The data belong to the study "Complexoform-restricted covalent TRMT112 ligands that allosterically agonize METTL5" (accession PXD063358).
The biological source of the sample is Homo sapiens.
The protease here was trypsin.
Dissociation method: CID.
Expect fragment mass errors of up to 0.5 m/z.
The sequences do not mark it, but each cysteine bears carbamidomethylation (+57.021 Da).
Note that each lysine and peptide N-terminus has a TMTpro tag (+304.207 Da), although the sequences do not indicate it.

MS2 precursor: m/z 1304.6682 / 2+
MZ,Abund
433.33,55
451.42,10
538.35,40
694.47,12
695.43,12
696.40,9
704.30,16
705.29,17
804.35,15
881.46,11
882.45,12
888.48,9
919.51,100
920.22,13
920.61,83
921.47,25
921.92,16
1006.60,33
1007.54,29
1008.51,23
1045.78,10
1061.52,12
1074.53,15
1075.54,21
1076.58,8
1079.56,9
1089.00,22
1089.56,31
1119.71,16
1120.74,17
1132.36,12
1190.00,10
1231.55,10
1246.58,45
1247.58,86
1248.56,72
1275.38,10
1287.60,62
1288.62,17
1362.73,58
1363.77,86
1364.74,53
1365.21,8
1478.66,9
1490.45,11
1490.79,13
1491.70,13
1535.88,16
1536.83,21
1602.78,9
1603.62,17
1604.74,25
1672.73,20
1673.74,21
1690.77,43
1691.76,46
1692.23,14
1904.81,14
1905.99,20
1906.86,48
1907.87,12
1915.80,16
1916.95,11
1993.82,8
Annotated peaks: b1 or y1-H2O 433.33; y1 451.42; y2 538.35; y4 694.47; b4 704.30; b6 888.48; y6 919.51; y7 1006.60; b8 1074.53; y20++ 1089.00; y8 1119.71; b10 1246.58; y11 1362.73; b14 1602.78; b15-NH3 1672.73; b15-NH3 iso1 1673.74; y17 1904.81; y17 iso1 1905.99
Match: QPSSPSGEGDGGELSPQGVSK (confidence 99%)
Elemental formula: C97[13C]14H180N26[15N]4O41
Error: -2.1 ppm
Bond coverage: 11 of 20
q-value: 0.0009
Neutral mass: 2607.322 Da